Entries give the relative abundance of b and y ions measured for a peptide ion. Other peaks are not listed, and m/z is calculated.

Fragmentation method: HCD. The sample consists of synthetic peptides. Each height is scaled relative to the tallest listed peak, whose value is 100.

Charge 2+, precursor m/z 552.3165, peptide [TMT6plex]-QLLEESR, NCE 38
175.119 -- 34 = y1, 262.151 -- 100 = y2
358.229 -- 38 = b1, 391.194 -- 18 = y3
471.313 -- 34 = b2, 520.236 -- 4 = y4
584.397 -- 24 = b3, 633.320 -- 9 = y5
713.440 -- 33 = b4, 746.404 -- 13 = y6
842.482 -- 26 = b5

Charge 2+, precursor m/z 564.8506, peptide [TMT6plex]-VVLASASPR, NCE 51
175.119 -- 62 = y1, 272.172 -- 28 = y2
329.239 -- 100 = b1, 359.204 -- 7 = y3
428.307 -- 88 = b2, 430.241 -- 7 = y4
517.273 -- 5 = y5, 541.391 -- 64 = b3
588.310 -- 6 = y6, 612.428 -- 40 = b4
699.460 -- 15 = b5, 701.394 -- 5 = y7
770.497 -- 2 = b6, 800.462 -- 6 = y8

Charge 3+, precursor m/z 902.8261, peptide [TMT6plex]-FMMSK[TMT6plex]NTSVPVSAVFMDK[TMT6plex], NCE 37
376.276 -- 74 = y1, 377.239 -- 12 = b1
491.303 -- 17 = y2, 508.279 -- 14 = b2
542.308 -- 5 = b5(2+), 599.330 -- 12 = b6(2+)
622.343 -- 24 = y3, 639.320 -- 7 = b3
649.854 -- 29 = b7(2+), 693.370 -- 100 = b8(2+)
742.904 -- 55 = b9(2+), 769.412 -- 38 = y4
791.430 -- 5 = b10(2+), 840.965 -- 12 = b11(2+)
868.480 -- 14 = y5, 884.481 -- 10 = b12(2+)
919.999 -- 7 = b13(2+), 939.517 -- 7 = y6
969.533 -- 5 = b14(2+), 1026.549 -- 19 = y7
1125.618 -- 5 = y8, 1197.652 -- 2 = b6
1222.670 -- 31 = y9, 1298.700 -- 2 = b7
1385.732 -- 5 = b8, 1484.801 -- 5 = b9